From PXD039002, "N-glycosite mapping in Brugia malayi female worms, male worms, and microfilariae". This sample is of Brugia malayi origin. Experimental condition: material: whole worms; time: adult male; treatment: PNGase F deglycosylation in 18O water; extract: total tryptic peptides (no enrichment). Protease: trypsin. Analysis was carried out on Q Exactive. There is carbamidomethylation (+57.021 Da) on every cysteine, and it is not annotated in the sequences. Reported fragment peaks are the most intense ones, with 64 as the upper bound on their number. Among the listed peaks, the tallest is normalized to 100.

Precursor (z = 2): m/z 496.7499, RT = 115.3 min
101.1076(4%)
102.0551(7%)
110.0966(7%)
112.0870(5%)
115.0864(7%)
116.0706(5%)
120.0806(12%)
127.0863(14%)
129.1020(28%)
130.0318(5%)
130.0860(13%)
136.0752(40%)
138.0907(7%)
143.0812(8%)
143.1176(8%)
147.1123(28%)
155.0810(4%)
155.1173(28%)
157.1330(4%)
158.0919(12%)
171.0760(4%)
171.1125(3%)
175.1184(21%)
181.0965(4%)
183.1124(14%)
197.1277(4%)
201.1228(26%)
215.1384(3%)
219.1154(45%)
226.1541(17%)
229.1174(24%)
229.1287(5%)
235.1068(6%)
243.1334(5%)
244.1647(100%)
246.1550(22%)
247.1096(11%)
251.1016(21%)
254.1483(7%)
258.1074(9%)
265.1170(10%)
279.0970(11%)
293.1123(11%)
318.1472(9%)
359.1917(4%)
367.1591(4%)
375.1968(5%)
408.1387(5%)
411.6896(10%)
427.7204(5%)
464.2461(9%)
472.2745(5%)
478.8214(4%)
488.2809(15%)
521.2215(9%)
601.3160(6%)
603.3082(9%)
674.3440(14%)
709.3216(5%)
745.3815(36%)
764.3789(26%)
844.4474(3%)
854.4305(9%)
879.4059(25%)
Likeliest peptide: IDYELDPK
Assignment confidence: near certain
Modifications: none | Calculated mass: 991.4862 Da | Matched intensity: 43% | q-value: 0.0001 | Precursor neutral mass: 991.485 Da
Fragment ions: y1+ +K at 147.1123 | y2+ +P at 244.1647 | y3+ +D at 359.1917 | y4+ +L at 472.2745 | y5+ +E at 601.3160 | y6+ +Y at 764.3789 | y7+ +D at 879.4059 | b2+ +ID at 229.1174 | b4+ +YE at 521.2215 | y1-H2O+ at 129.1020 | y1-NH3+ at 130.0860 | y2-H2O+ at 226.1541 | a2+ at 201.1228 | internal-DYE at 408.1387 | imm(K) at 101.1076 | imm(E) at 102.0551 | imm(Y) at 136.0752